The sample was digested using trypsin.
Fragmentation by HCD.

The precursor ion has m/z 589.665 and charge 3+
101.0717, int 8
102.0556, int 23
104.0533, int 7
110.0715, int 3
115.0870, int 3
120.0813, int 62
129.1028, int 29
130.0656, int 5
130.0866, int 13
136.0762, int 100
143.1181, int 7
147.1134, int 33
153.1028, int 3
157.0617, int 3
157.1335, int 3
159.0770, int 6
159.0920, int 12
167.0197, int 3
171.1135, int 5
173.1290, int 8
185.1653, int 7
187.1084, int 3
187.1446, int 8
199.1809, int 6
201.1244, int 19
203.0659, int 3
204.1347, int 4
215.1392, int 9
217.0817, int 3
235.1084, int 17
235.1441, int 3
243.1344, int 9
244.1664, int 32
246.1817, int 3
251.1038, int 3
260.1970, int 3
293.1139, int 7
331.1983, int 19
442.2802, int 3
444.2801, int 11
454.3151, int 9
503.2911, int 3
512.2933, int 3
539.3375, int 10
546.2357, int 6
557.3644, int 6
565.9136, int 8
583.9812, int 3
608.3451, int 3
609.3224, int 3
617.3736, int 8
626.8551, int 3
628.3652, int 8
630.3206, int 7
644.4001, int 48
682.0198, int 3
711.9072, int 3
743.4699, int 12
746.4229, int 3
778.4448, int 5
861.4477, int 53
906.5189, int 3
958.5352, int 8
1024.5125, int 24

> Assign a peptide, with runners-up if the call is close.
ARLIYEDYVSILSPK (0.99)

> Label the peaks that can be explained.
  102.06 immonium E
  129.10 y1-H2O
  130.09 y1-NH3
  136.08 immonium Y
  147.11 y1
  173.13 int(SI-CO)
  187.11 int(VS)
  201.12 int(SI)
  244.17 y2
  293.11 int(YE)
  331.20 y3
  444.28 y4
  454.32 b4
  557.36 y5
  583.98 p-NH3³⁺
  617.37 b5
  644.40 y6
  743.47 y7
  746.42 b6
  861.45 b7
  1024.51 b8